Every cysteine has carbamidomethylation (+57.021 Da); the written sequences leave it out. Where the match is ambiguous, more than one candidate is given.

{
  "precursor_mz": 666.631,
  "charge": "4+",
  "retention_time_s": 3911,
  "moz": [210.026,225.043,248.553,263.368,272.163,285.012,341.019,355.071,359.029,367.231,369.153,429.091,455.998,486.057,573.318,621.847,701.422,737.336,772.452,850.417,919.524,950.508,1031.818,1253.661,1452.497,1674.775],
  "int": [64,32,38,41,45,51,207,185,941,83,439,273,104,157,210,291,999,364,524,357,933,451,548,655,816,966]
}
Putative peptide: IGTILPQTGSLAVLGPPEFAGVDLAVK (tentative)
Measured neutral mass: 2662.495 Da
Assigned peaks: 701.422: y7 | 919.524: y9 | 772.452: y8 | 621.847: y12++ | 573.318: y11++ | 367.231: b4-H2O | 272.163: b3

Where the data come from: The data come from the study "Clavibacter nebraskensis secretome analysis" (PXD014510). The sample was taken from Clavibacter nebraskensis NCPPB 2581. Sample details: material: bacterial secretome; strain: DOAB232 (weakly aggressive); medium: tomato xylem sap (non-host). The proteins underwent trypsin digestion. The experiment used Q Exactive as its mass spectrometer.